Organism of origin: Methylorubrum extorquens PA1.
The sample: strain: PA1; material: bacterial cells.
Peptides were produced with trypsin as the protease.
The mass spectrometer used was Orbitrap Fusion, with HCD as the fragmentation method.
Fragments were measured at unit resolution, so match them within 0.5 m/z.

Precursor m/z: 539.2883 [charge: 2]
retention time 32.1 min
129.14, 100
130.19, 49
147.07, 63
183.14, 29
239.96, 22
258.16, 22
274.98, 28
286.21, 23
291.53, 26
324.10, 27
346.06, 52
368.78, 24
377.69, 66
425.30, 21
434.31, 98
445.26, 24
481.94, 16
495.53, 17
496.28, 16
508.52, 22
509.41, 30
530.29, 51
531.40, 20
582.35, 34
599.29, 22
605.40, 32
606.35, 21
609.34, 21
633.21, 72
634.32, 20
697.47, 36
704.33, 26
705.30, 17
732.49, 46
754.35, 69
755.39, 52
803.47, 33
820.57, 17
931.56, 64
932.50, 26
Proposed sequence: (-17.03)-QVLGDHVAQK (99%)
PTMs: cyclisation to pyroglutamate on the N-terminus | Formula: C47H76N14O15 | Theoretical neutral mass: 1076.5615 Da | Precursor error: +0.5 ppm | Matched intensity: 73% | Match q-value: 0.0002 | Protein: Alanine--tRNA ligase (alaS, A9W5Y4) | Location: 576-585 | Stretches of unproven order: Q1-V2
Assigned peaks:
129.14	y1-H2O
147.07	y1
183.14	a2
258.16	y2-NH3
274.98	y2
291.53	y5^2
324.10	b3
346.06	y3
368.78	y7-H2O^2
377.69	y7^2
425.30	y8-H2O^2
434.31	y8^2
445.26	y4
530.29	parent-H2O^2
582.35	y5
633.21	b6
634.32	b6 M+1
697.47	y6
704.33	a7
732.49	b7
754.35	y7
803.47	b8
931.56	b9
932.50	b9 M+1